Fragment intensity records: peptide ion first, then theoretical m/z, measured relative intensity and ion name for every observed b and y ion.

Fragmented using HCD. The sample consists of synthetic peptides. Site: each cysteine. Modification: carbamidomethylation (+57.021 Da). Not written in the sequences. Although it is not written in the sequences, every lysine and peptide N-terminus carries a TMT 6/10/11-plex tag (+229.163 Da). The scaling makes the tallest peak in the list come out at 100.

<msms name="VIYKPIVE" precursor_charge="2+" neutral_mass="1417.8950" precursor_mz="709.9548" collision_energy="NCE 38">
<MZ>148.060 247.129 329.239 442.323 457.266 481.826 530.352 586.894 605.386 636.428 814.524 962.644 977.587 1090.671</MZ>
<ab>3 9 92 57 16 100 12 94 34 46 18 6 15 20</ab>
<ann>"y1" "y2" "b1" "b2" "y4" "b4++" "b5++" "b6++" "b3" "b7++" "y5" "b4" "y6" "y7"</ann>
</msms>

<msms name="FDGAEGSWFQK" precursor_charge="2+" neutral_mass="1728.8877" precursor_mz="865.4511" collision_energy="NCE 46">
<MZ>376.276 377.239 491.271 492.266 504.334 549.287 620.324 651.403 749.367 806.388 837.482 893.420 924.514 981.536 1079.500</MZ>
<ab>45 34 4 100 20 46 32 13 26 23 3 18 1 2 2</ab>
<ann>"y1" "b1" "y6++" "b2" "y2" "b3" "b4" "y3" "b5" "b6" "y4" "b7" "y5" "y6" "b8"</ann>
</msms>

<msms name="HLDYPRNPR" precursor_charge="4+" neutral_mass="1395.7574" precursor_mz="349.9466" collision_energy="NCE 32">
<MZ>136.589 175.119 184.118 271.662 272.172 298.174 320.188 337.857 367.229 379.705 386.215 401.720 459.233 480.313 506.282 515.775 542.316 595.340 639.369 758.403</MZ>
<ab>1 25 21 3 18 15 31 2 74 2 11 100 52 3 2 20 1 22 2 5</ab>
<ann>"y2++" "y1" "b1++" "y4++" "y2" "b3++" "y5++" "b6+++" "b1" "b4++" "y3" "y6++" "y7++" "b2" "b6++" "y8++" "y4" "b3" "y5" "b4"</ann>
</msms>

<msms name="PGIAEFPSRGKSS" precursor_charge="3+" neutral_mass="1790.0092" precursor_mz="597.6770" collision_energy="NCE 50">
<MZ>106.050 193.082 327.223 382.235 384.244 474.277 497.328 547.811 550.340 568.366 607.361 647.851 697.408 704.393 843.491 844.477 947.547 1094.616 1223.658 1294.695 1464.801</MZ>
<ab>1 3 3 5 90 5 100 12 9 85 41 2 74 3 4 11 8 4 3 5 3</ab>
<ann>"y1" "y2" "b1" "y5++" "b2" "y7++" "b3" "y8++" "y3" "b4" "y4" "y10++" "b5" "y11++" "b12++" "b6" "y7" "y8" "y9" "y10" "y12"</ann>
</msms>

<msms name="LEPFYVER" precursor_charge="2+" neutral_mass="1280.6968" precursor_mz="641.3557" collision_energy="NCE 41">
<MZ>175.119 304.162 343.254 403.230 472.297 566.293 569.350 713.362 716.418 810.414 879.481 939.457 978.550</MZ>
<ab>100 10 48 9 87 10 25 6 67 77 28 11 4</ab>
<ann>"y1" "y2" "b1" "y3" "b2" "y4" "b3" "y5" "b4" "y6" "b5" "y7" "b6"</ann>
</msms>

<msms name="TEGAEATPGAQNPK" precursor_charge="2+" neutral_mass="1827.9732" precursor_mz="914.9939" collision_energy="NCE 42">
<MZ>331.218 376.276 460.260 473.328 517.282 587.371 588.319 715.430 717.362 786.467 788.399 843.489 889.446 940.541 1041.589 1043.521 1114.558 1242.616 1356.659</MZ>
<ab>20 24 23 100 19 11 20 3 43 2 28 3 18 13 1 3 3 1 1</ab>
<ann>"b1" "y1" "b2" "y2" "b3" "y3" "b4" "y4" "b5" "y5" "b6" "y6" "b7" "y7" "y8" "b9" "b10" "b11" "b12"</ann>
</msms>

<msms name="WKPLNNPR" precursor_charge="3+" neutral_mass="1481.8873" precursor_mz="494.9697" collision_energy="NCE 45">
<MZ>175.119 272.172 386.215 387.257 416.250 435.784 492.326 500.258 534.330 549.347 606.369 613.342 710.394 773.507</MZ>
<ab>100 59 9 59 37 5 18 12 12 19 4 9 72 5</ab>
<ann>"y1" "y2" "y3" "b2++" "b1" "b3++" "b4++" "y4" "y7++" "b5++" "b6++" "y5" "y6" "b2"</ann>
</msms>

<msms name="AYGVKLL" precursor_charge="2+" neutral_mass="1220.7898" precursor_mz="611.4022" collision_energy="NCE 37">
<MZ>132.102 301.207 464.271 489.313 521.292 545.855 602.444 620.361 701.512 758.534 921.597</MZ>
<ab>7 98 45 100 44 65 48 51 8 54 65</ab>
<ann>"y1" "b1" "b2" "b5++" "b3" "b6++" "y3" "b4" "y4" "y5" "y6"</ann>
</msms>

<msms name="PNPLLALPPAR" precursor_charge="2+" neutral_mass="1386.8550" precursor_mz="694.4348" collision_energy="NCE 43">
<MZ>175.119 246.156 327.223 343.209 440.262 441.266 538.319 553.346 624.383 651.403 737.467 764.487 835.524 850.551 947.604 948.608 1061.647</MZ>
<ab>76 3 3 13 100 98 16 14 19 53 17 58 70 6 38 32 7</ab>
<ann>"y1" "y2" "b1" "y3" "y4" "b2" "b3" "y5" "y6" "b4" "y7" "b5" "b6" "y8" "y9" "b7" "y10"</ann>
</msms>

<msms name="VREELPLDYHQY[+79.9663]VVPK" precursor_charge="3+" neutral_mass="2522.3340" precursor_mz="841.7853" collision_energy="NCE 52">
<MZ>243.174 307.695 329.239 372.216 376.276 428.758 473.328 477.285 485.340 533.827 572.397 591.340 614.382 672.872 743.425 856.509 953.562 1066.646 1181.673 1344.736</MZ>
<ab>3 5 22 25 46 7 100 17 12 5 6 32 7 1 23 6 1 4 31 2</ab>
<ann>"b2++" "b3++" "b1" "b4++" "y1" "b5++" "y2" "b6++" "b2" "b7++" "y3" "b8++" "b3" "b9++" "b4" "b5" "b6" "b7" "b8" "b9"</ann>
</msms>

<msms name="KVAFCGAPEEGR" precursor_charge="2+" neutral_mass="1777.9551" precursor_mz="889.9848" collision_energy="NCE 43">
<MZ>175.119 232.140 361.183 561.331 587.278 587.428 596.849 658.315 686.497 715.337 757.534 904.602 1022.436 1093.473 1121.654 1192.542</MZ>
<ab>68 94 48 56 30 100 26 16 27 24 27 14 9 13 15 9</ab>
<ann>"y1" "y2" "y3" "b6++" "y5" "b1" "b7++" "y6" "b2" "y7" "b3" "b4" "y9" "y10" "b6" "y11"</ann>
</msms>